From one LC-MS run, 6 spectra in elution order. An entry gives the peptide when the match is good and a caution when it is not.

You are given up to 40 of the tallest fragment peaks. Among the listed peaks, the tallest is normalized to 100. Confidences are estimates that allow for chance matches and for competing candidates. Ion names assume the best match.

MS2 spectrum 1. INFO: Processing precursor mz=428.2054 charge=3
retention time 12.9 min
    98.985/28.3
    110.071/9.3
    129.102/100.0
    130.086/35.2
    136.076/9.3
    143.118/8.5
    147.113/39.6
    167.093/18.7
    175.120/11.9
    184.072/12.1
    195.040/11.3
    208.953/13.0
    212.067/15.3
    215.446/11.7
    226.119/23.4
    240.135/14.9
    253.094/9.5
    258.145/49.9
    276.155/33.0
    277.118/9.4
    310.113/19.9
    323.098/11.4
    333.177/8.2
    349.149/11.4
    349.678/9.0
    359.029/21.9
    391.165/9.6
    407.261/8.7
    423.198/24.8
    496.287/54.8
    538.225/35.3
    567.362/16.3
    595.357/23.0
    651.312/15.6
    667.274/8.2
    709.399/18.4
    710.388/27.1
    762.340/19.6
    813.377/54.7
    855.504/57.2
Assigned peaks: 147.113 [y1] | 276.155 [y2] | 349.678 [y5++] | 813.377 [y6] | 129.102 [y1-H2O] | 130.086 [y1-NH3] | 258.145 [y2-H2O] | 212.067 [b2-NH3] | 423.198 [internal IDH(+57.02)] | 538.225 [internal DH(+57.02)ID] | 110.071 [immonium H]
Proposed peptide: NNQIDH(+57.02)IDEK, 0.35

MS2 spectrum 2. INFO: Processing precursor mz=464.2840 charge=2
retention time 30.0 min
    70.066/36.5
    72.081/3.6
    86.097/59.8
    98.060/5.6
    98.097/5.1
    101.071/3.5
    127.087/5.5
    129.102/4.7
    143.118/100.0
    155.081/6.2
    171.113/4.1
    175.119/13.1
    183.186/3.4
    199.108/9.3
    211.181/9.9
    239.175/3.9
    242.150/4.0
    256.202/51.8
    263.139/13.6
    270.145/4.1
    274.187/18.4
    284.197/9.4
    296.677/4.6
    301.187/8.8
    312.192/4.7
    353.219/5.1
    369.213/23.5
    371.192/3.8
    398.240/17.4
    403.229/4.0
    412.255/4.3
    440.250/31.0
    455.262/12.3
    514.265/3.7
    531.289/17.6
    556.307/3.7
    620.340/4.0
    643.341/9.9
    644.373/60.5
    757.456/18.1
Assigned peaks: 175.119 [y1] | 274.187 [y2] | 403.229 [y3] | 531.289 [y4] | 644.373 [y5] | 757.456 [y6] | 171.113 [b1] | 284.197 [b2] | 514.265 [y4-NH3] | 143.118 [a1] | 256.202 [a2] | 242.150 [internal LQ] | 371.192 [internal LQE] | 72.081 [immonium V] | 86.097 [immonium L/I] | 101.071 [immonium Q]
Proposed peptide: (+57.02)-LLLQEVR, 0.90
PTMs: carbamidomethylation on the N-terminus | Elemental formula: C41H74N12O12 | Cleavages seen: 6 of 6

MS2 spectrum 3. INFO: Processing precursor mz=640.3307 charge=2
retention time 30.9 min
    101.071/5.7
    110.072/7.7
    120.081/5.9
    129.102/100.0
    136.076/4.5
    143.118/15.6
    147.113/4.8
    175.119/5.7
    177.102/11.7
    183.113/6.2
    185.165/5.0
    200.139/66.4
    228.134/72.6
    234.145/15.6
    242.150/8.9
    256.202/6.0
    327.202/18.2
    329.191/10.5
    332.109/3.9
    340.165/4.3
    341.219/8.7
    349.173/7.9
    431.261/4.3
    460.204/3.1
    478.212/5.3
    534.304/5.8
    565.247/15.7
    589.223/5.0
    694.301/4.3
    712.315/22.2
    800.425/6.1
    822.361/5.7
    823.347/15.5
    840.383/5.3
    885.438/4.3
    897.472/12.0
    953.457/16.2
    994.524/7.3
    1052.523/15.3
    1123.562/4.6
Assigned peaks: 147.113 [y1] | 234.145 [y2] | 349.173 [y3] | 478.212 [y4] | 565.247 [y5] | 712.315 [y6] | 953.457 [y8] | 1052.523 [y9] | 1123.562 [y10] | 228.134 [b2] | 327.202 [b3] | 460.204 [y4-H2O] | 694.301 [y6-H2O] | 822.361 [y7-H2O] | 823.347 [y7-NH3] | 129.102 [a1] | 200.139 [a2] | 242.150 [internal IQ] | 332.109 [internal SED] | 341.219 [internal VIQ] | 101.071 [immonium Q] | 120.081 [immonium F]
Proposed peptide: (+57.02)-VAVIQFSEDSK, 0.85
PTMs: carbamidomethylation on the N-terminus | Elemental formula: C56H90N14O20 | Cleavages seen: 9 of 10

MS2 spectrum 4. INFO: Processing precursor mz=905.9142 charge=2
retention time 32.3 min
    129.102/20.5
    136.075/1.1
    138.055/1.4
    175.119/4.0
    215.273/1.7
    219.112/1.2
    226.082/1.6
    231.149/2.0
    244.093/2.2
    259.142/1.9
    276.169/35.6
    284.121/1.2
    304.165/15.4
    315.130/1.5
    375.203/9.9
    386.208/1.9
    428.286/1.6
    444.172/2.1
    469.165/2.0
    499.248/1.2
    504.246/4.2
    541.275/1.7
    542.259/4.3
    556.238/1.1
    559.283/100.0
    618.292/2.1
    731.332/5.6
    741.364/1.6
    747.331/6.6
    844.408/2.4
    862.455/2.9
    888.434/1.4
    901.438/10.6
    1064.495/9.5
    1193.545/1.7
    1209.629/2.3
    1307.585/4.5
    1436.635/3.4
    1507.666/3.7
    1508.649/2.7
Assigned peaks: 175.119 [y1] | 276.169 [y2] | 559.283 [y5] | 731.332 [y7] | 844.408 [y8] | 901.438 [y9] | 1064.495 [y10] | 1193.545 [y11] | 1307.585 [y12] | 1436.635 [y13] | 1507.666 [y14] | 304.165 [b2] | 375.203 [b3] | 504.246 [b4] | 618.292 [b5] | 747.331 [b6] | 259.142 [y2-NH3] | 541.275 [y5-H2O] | 542.259 [y5-NH3] | 129.102 [a1] | 219.112 [internal FA] | 226.082 [internal EN-H2O] | 244.093 [internal EN] | 315.130 [internal AEN] | 444.172 [internal AENE] | 136.075 [immonium Y]
Proposed peptide: (+57.02)-VFAENEYGIGDPGETR, 0.70

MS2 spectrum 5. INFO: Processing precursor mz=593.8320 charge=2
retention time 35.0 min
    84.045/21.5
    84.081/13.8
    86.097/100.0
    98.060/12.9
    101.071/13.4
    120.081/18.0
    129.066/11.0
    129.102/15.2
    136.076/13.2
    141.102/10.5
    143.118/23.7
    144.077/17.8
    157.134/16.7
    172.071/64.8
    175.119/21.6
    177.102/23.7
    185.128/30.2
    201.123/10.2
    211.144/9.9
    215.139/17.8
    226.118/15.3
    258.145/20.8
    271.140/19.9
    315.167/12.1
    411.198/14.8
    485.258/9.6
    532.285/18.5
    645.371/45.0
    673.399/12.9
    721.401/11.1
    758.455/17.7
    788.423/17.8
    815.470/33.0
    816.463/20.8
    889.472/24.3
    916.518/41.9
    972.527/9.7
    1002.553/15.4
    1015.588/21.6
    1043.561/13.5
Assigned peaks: 175.119 [y1] | 532.285 [y5] | 645.371 [y6] | 758.455 [y7] | 815.470 [y8] | 916.518 [y9] | 1015.588 [y10] | 172.071 [b1] | 271.140 [b2] | 411.198 [b4-H2O] | 144.077 [a1] | 129.066 [internal GA] | 201.123 [internal VT] | 215.139 [internal IT] | 258.145 [internal VTG] | 84.045 [immonium Q-NH3] | 86.097 [immonium L/I] | 101.071 [immonium Q]
Proposed peptide: (+43.01)-QVTGIITQGAR, 0.90
PTMs: carbamylation on the N-terminus | Elemental formula: C49H87N17O17 | Cleavages seen: 7 of 10

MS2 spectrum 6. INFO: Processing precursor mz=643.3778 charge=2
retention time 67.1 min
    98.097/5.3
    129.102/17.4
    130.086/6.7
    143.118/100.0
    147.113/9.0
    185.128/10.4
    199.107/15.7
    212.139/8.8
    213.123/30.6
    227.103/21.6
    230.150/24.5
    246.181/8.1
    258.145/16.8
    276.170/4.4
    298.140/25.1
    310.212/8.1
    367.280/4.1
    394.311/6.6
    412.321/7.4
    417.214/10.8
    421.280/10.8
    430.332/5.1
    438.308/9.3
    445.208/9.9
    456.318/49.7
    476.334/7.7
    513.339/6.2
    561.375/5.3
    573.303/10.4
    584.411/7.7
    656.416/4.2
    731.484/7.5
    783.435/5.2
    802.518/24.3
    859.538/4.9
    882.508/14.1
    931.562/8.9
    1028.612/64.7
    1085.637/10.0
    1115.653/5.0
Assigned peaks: nothing assigned
Proposed peptide: unidentified

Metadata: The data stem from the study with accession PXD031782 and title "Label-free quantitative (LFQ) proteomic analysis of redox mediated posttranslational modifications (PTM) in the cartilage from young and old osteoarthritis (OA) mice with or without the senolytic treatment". Source organism: Mus musculus. Cartilage digested with hyaluronidase and collagenase, sequential 1 M NaCl then guanidine HCl extraction, SDS-PAGE and trypsin digestion; label-free LC-MS/MS on Q Exactive HF with open search for oxidative PTMs. Conditions of this sample: strain: C57BL/6; material: knee joint cartilage; health: osteoarthritis (anterior cruciate ligament transection). Proteolytic enzyme: trypsin. Instrument of acquisition: Q Exactive HF.